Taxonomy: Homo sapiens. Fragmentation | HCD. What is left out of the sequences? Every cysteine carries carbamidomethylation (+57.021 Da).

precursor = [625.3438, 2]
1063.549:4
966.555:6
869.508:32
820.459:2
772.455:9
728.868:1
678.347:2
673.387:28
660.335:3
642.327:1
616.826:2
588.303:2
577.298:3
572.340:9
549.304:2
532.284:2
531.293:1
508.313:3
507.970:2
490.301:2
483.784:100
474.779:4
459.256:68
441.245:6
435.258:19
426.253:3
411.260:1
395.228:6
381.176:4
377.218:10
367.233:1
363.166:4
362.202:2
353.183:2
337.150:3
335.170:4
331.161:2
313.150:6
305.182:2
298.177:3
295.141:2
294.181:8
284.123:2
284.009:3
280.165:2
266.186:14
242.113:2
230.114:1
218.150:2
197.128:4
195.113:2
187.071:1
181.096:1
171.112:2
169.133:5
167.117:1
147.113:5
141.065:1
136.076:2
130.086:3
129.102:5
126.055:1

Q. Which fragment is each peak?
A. 147.113 y1 +K | 218.150 y2 +A | 305.182 y3 +S | 362.202 y4 +G | 459.256 y5 +P | 572.340 y6 +I | 673.387 y7 +T | 772.455 y8 +V | 869.508 y9 +P | 435.258 y9++ | 966.555 y10 +P | 483.784 y10++ | 284.123 b3 +(pyro)-QAT | 381.176 b4 +P | 577.298 b6 +PV | 678.347 b7 +T | 129.102 y1-H2O | 130.086 y1-NH3 | 441.245 y5-H2O | 426.253 y9-H2O++ | 474.779 y10-H2O++ | 363.166 b4-H2O | 660.335 b7-H2O | 353.183 a4 | 549.304 a6 | 616.826 precursor-NH3++ | 167.117 internal-PP-CO | 169.133 internal-PV-CO | 195.113 internal-PP | 197.128 internal-PV | 242.113 internal-PGS | 280.165 internal-PVT-H2O | 294.181 internal-PPV | 298.177 internal-PVT | 313.150 internal-PGSA | 395.228 internal-TPPV | 411.260 internal-PVTI | 508.313 internal-PPVTI

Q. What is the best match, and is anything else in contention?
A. (pyro)-QATPPVTIPGSAK
Match probability: 99%

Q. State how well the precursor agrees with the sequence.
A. The calculated m/z comes out at 625.3430, for an error of +1.3 ppm.

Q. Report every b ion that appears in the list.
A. b3, b4, b6 and b7.